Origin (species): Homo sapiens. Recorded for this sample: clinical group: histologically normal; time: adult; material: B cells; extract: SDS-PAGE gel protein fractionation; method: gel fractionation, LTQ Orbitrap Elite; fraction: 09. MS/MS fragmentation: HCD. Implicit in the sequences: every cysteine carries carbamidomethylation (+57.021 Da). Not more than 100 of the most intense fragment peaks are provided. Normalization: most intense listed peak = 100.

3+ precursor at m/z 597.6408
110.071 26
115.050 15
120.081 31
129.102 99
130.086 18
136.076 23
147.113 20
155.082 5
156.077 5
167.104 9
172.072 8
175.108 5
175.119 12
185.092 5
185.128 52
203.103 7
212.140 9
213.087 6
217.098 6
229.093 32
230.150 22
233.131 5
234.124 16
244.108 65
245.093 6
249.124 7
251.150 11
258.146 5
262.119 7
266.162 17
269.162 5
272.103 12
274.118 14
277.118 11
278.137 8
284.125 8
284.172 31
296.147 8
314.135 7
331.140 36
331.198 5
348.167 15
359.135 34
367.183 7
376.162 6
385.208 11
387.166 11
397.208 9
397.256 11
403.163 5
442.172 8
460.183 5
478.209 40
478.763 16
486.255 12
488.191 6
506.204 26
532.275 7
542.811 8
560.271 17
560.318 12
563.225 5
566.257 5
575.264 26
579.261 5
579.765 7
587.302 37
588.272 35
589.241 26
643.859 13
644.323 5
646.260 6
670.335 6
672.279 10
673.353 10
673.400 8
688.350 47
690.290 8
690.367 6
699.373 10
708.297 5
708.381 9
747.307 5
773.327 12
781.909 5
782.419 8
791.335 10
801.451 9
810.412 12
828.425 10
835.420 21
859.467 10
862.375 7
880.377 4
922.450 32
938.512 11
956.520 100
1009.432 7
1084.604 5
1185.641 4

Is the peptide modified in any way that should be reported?
Negative.

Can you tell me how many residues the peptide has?
Number of residues: 16.

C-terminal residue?
Residue: lysine (K).

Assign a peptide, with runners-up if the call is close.
GGNFETTKPGELYIHK, confident

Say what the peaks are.
956.520	y8
129.102	y1-18
359.135	b4-17
229.093	b3
284.172	y2
120.081	F immonium
110.071	H immonium
136.076	Y immonium
147.113	y1
130.086	y1-17
560.271	int PGELY
266.162	y2-18
478.763	y8^2
115.050	b2
348.167	a4
643.859	y11^2
560.318	y4
397.256	y3
938.512	y8-18
673.353	int PGELYI
699.373	y12-18^2
859.467	y7
397.208	int PGEL
708.381	y12^2
284.125	int PGE
542.811	y9^2
673.400	y5
376.162	b4
781.909	y13^2
331.198	int TTK